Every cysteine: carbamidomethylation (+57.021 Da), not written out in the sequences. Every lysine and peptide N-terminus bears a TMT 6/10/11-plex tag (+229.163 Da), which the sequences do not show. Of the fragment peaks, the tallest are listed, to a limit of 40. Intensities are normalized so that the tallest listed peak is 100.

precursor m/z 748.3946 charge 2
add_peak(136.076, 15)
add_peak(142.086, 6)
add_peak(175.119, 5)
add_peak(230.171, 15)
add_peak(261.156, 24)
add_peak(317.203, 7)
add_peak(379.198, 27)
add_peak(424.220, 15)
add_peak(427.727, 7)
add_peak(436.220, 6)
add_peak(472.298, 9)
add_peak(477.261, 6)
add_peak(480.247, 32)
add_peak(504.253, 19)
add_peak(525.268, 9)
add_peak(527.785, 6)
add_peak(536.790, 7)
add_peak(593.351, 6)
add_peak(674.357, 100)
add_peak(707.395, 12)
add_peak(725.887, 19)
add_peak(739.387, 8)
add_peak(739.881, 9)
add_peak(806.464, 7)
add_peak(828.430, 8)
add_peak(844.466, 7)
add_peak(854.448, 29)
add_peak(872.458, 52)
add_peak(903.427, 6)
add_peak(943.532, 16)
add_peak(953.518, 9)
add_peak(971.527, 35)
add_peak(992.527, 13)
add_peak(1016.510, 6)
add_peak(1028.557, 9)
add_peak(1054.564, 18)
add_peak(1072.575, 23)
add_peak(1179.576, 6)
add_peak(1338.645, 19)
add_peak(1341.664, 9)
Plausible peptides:
  SYLNVADNSGAR	90%
Mods: only the fixed ones | Calculated monoisotopic mass: 1494.7630 Da | Bonds covered: 7 of 11 | Protein's organism: Chlamydomonas reinhardtii | Specificity: one end was not made by the enzyme
Identified fragments:
136.076	Imm-Y
175.119	y1
230.171	whole tag
317.203	b1
504.253	y5
593.351	b3
707.395	b4
739.387	precursor-H2O^2
739.881	precursor-NH3^2
806.464	b5
903.427	y9
992.527	b7
1016.510	y10
1179.576	y11

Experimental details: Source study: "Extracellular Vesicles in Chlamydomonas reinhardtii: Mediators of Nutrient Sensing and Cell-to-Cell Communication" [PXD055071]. The sample analysed here came from Chlamydomonas reinhardtii. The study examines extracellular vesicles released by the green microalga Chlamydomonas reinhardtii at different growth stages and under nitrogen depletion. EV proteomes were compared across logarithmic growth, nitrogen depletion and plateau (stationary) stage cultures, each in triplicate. Recorded for this sample: material: extracellular vesicles from culture medium. Proteins were proteolysed with trypsin. The mass spectrometer used was Orbitrap Fusion, with HCD as the fragmentation method.